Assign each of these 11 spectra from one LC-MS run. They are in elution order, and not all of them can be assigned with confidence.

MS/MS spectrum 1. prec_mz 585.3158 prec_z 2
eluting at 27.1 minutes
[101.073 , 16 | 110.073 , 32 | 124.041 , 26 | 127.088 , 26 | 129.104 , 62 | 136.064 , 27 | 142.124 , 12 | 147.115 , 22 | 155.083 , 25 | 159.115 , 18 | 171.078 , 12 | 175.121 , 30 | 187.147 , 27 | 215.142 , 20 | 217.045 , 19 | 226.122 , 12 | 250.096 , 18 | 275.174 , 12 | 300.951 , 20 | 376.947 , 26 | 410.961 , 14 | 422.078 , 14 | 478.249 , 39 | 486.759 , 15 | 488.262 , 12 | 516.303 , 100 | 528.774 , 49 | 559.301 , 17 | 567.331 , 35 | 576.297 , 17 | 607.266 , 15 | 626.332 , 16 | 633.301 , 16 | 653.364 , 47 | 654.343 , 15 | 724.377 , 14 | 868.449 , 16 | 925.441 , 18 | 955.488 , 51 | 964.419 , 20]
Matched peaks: y1 +R = 175.121, y4 +PIM = 516.303, y5 +H = 653.364, y7 +SQ = 868.449, y8 +S = 955.488, y8²⁺ = 478.249, y9²⁺ +T = 528.774, b2 +LT = 215.142, a2 = 187.147, imm Q = 101.073, imm H = 110.073
Putative peptide: LTSSQHPIMR (confidence 0.99)
Molecular formula: C49H84N16O15S
Bond coverage: 6 of 9

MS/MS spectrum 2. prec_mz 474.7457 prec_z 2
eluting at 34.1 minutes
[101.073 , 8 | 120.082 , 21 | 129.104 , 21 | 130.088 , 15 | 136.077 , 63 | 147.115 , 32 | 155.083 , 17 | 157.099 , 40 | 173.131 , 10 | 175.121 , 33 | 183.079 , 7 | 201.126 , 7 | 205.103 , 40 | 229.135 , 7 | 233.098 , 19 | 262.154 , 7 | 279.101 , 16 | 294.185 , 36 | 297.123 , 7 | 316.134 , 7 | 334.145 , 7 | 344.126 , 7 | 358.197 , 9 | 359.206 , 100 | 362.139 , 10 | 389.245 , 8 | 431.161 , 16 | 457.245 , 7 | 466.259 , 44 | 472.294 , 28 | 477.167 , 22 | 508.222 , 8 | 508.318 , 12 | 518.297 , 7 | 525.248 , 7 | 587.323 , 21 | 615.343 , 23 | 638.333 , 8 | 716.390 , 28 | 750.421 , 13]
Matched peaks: y1 +K = 147.115, y3 +LE = 389.245, y5 +PE = 615.343, y6 +T = 716.390, b2 +TM = 233.098, b3 +T = 334.145, y1-H2O = 129.104, y1-NH3 = 130.088, b3-H2O = 316.134, a2 = 205.103
Putative peptide: TMTPELEK (confidence 0.98)
Molecular formula: C40H69N9O15S
Bond coverage: 4 of 7

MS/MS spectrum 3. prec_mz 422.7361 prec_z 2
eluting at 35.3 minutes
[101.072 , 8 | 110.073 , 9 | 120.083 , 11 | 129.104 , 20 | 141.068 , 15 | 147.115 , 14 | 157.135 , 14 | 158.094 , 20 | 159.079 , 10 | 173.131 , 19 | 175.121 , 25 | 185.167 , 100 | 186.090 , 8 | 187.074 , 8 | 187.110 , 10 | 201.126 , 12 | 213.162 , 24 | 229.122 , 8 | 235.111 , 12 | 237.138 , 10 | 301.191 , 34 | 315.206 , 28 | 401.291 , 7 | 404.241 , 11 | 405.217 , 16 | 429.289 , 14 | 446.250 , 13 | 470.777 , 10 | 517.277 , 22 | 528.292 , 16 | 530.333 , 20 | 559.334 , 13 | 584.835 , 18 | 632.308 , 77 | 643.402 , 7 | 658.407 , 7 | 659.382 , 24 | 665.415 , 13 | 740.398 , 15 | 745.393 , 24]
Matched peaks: y1 +K = 147.115, y3 +PA = 315.206, y4 +M = 446.250, y5 +I = 559.334, y6 +V = 658.407, b2 +AD = 187.074, y1-H2O = 129.104, y2-NH3 = 201.126, a2 = 159.079
Putative peptide: ADVIMPAK (confidence 0.90)
Molecular formula: C37H65N9O11S
Bond coverage: 5 of 7

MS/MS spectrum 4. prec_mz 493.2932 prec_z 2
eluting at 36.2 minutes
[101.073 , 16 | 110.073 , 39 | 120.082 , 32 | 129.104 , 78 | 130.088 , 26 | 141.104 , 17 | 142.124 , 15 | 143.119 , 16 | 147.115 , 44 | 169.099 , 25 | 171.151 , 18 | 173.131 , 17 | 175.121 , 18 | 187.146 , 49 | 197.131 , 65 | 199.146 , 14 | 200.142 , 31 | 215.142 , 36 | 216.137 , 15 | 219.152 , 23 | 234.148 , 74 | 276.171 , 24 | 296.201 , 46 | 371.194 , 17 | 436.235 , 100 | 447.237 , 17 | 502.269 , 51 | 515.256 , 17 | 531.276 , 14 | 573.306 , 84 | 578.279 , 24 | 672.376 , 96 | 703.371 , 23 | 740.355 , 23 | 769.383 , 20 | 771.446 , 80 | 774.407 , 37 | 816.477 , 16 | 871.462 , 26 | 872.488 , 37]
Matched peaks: y1 +R = 175.121, y2 +T = 276.171, y4 +PE = 502.269, y5 +A = 573.306, y6 +V = 672.376, y7 +V = 771.446, y8 +T = 872.488, b2 +IT = 215.142, b2-H2O = 197.131, b3-H2O = 296.201, a2 = 187.146, internal-AP-CO = 141.104, internal-AP = 169.099, internal-VV-CO = 171.151, internal-VV = 199.146
Putative peptide: ITVVAPETR (confidence 0.99)
Molecular formula: C43H76N12O14
Bond coverage: 7 of 8
Organism: Leuconostoc gasicomitatum

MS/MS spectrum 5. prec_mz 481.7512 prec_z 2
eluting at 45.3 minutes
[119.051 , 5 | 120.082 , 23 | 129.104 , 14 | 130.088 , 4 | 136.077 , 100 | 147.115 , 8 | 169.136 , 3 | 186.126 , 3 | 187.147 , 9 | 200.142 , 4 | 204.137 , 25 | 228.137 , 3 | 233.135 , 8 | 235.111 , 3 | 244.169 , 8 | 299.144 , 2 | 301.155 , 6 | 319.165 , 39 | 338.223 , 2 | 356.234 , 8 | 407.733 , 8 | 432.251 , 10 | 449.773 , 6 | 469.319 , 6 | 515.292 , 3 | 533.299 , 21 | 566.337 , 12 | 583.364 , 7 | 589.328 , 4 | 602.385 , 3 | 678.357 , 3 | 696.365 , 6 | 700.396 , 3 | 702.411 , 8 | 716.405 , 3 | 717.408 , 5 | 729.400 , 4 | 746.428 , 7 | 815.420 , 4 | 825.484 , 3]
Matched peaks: y1 +K = 147.115, y2 +P = 244.169, y6 = 700.396, y7 +D = 815.420, y1-NH3 = 130.088, a2 = 235.111, imm F = 120.082
Putative peptide: FDDIDLPK (confidence 0.90)
Molecular formula: C44H67N9O15
Bond coverage: 4 of 7

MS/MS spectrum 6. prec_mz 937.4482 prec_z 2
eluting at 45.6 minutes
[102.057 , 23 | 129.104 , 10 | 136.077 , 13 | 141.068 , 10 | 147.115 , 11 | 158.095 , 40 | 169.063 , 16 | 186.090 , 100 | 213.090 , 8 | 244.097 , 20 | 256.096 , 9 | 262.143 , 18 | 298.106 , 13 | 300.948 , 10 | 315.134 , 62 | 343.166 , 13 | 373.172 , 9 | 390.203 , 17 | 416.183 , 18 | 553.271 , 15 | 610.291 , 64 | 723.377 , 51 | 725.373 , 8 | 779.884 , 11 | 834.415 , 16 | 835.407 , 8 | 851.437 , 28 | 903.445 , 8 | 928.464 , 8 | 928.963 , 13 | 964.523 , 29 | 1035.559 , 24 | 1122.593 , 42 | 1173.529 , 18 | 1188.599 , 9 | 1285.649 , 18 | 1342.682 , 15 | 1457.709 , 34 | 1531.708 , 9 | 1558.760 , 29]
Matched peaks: y1 +K = 147.115, y2 +D = 262.143, y3 +Q = 390.203, y4 +Y = 553.271, y5 +G = 610.291, y6 +L = 723.377, y7 +Q = 851.437, y8 +L = 964.523, y9 +A = 1035.559, y10 +S = 1122.593, y11 +Y = 1285.649, y12 +G = 1342.682, y13 +D = 1457.709, y14 +T = 1558.760, y14²⁺ = 779.884, b2 +NA = 186.090, b3 +E = 315.134, b4 +T = 416.183, y1-H2O = 129.104, y3-NH3 = 373.172, y7-NH3 = 834.415, y15-H2O²⁺ = 835.407, b2-NH3 = 169.063, b3-NH3 = 298.106, a2 = 158.095, internal-QD = 244.097, imm E = 102.057, imm Y = 136.077
Putative peptide: NAETDGYSALQLGYQDK isolated at M+1 (confidence 0.90)
Molecular formula: C80H121N21O31
Bond coverage: 15 of 16

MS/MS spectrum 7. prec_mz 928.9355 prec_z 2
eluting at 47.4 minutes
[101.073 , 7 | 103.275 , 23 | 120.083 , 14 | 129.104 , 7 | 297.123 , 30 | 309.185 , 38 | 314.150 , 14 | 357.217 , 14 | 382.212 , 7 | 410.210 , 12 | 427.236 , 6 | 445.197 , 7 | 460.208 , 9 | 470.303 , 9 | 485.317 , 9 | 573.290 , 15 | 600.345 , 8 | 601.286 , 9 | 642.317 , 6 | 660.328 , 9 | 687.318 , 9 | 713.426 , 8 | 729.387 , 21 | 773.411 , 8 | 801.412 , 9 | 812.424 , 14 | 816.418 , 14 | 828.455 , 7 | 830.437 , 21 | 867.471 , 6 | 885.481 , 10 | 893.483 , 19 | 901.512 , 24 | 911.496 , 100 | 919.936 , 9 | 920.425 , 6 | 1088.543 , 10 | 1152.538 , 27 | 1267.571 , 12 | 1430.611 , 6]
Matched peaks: y9 = 1152.538, y10 +D = 1267.571, b3 +QGQ = 314.150, b4 +L = 427.236, y1-H2O = 129.104, y9-CH4SO = 1088.543, b3-NH3 = 297.123, b4-NH3 = 410.210, b6-H2O = 687.318, a1 = 101.073, p-H2O²⁺ = 919.936, p-NH3²⁺ = 920.425, imm F = 120.083
Putative peptide: QGQLYDPDQM[Oxidation]LEFEK (confidence 0.90)
Molecular formula: C81H121N19O29S
Bond coverage: 4 of 14

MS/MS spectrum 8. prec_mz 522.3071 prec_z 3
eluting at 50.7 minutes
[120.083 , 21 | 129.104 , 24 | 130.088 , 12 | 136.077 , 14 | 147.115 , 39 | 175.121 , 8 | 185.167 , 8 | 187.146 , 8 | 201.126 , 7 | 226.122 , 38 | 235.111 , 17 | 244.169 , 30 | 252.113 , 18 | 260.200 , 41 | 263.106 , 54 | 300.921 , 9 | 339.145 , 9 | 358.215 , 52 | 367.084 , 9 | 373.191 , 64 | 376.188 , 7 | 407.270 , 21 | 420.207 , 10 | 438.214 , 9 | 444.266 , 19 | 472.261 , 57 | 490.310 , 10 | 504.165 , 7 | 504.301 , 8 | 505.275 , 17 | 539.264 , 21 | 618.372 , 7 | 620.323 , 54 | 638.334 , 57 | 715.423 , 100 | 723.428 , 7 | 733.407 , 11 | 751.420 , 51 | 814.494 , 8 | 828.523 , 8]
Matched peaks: y1 +K = 147.115, y2 +P = 244.169, y4 +FV = 490.310, y5 +Q = 618.372, y6 +P = 715.423, y6²⁺ = 358.215, y7 +V = 814.494, b2 +NH = 252.113, b3 +S = 339.145, b4 +V = 438.214, b5 +T = 539.264, b6 +V = 638.334, b7 +L = 751.420, y1-H2O = 129.104, y1-NH3 = 130.088, b4-H2O = 420.207, b6-H2O = 620.323, b7-H2O = 733.407, a7 = 723.428, internal-VT = 201.126, internal-PQ = 226.122, internal-PQF = 373.191, internal-VPQF = 472.261, imm F = 120.083
Putative peptide: NHSVTVLVPQFVPK (confidence 0.99)
Molecular formula: C73H117N19O19
Bond coverage: 11 of 13

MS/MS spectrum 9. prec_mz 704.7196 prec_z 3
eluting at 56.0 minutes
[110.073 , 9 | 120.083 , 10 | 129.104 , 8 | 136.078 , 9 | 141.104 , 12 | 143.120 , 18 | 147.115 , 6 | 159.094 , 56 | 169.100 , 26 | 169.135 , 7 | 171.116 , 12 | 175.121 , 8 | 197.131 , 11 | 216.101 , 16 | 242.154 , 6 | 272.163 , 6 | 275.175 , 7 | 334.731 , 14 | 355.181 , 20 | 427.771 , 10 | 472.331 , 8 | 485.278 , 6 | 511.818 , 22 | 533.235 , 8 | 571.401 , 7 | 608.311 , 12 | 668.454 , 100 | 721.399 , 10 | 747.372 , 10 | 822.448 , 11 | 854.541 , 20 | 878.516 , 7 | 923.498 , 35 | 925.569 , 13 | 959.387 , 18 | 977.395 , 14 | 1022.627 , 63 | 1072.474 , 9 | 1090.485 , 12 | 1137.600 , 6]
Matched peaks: y1 +R = 175.121, y5 = 533.235, y7 +TI = 747.372
Putative peptide: LLQGELLPTEGTITIGDGER (confidence 0.60)

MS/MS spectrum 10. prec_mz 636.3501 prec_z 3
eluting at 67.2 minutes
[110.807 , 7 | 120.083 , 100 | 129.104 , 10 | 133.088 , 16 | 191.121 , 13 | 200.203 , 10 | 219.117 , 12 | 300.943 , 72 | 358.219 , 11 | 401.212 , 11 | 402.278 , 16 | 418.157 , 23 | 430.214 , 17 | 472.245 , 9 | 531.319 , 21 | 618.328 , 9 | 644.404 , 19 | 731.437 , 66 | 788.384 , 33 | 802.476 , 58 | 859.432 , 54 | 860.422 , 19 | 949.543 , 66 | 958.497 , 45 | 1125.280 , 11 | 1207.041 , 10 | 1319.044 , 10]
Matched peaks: y4 = 402.278, y5 +E = 531.319, y6 +I = 644.404, y7 +S = 731.437, y8 +A = 802.476, y9 +F = 949.543, b8 = 788.384, b9 +A = 859.432, b9²⁺ = 430.214, b10 +V = 958.497, y1-H2O = 129.104, internal-FA-CO = 191.121, internal-FA = 219.117, imm F = 120.083
Putative peptide: KDATASVDAVFASIEAALK (confidence 0.90)
Molecular formula: C84H139N21O29
Bond coverage: 8 of 18
Organism: Leuconostoc gelidum

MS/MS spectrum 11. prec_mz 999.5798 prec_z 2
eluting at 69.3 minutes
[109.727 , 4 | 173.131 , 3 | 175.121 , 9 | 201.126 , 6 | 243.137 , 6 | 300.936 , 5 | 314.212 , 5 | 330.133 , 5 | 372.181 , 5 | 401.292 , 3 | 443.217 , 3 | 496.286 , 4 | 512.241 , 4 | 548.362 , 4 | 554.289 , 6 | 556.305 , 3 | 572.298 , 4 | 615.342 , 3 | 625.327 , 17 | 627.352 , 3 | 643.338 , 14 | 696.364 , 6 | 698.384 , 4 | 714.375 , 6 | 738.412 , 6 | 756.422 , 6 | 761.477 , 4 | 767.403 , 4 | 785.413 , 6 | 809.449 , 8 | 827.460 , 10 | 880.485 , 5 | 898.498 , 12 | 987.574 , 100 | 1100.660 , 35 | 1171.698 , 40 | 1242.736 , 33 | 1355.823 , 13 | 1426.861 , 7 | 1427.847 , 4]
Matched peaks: y1 +R = 175.121, y3 +LI = 401.292, y4 +F = 548.362, y6 +NV = 761.477, y8 +PE = 987.574, y9 +L = 1100.660, y10 +A = 1171.698, y11 +A = 1242.736, y12 +L = 1355.823, y13 +A = 1426.861, b2 +SL = 201.126, b3 +I = 314.212, b5 +EE = 572.298, b6 +A = 643.338, b7 +L = 756.422, b8 +A = 827.460, b9 +A = 898.498, b5-H2O = 554.289, b6-H2O = 625.327, b7-H2O = 738.412, b8-H2O = 809.449, b9-H2O = 880.485, a2 = 173.131, a6 = 615.342, internal-IE = 243.137, internal-EEA = 330.133, internal-IEE = 372.181, internal-IEEA = 443.217
Putative peptide: SLIEEALAALPENVFLIR (confidence 0.50); else SLLEEALAALPENVFLIR (confidence 0.50)

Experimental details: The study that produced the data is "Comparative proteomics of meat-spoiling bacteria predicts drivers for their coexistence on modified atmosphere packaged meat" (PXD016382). Five meat-spoiling bacteria (Brochothrix thermosphacta and four lactic acid bacteria of the genera Carnobacterium and Leuconostoc) were grown in a meat simulation medium under constant aeration with air, 100% N2, 30% CO2/70% O2 or 30% CO2/70% N2. The study asks how oxygen and carbon dioxide reshape each species' proteome, using label-free quantitative proteomics of exponential-phase cells from triplicate cultures. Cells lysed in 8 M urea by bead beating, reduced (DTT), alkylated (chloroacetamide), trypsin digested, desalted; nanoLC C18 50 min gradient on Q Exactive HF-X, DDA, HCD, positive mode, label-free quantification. Conditions of this sample: material: bacterial cells; medium: meat simulation medium; time: exponential growth phase. Peptides were produced with trypsin as the protease. Mass spectrometer Q Exactive HF-X, fragmentation HCD.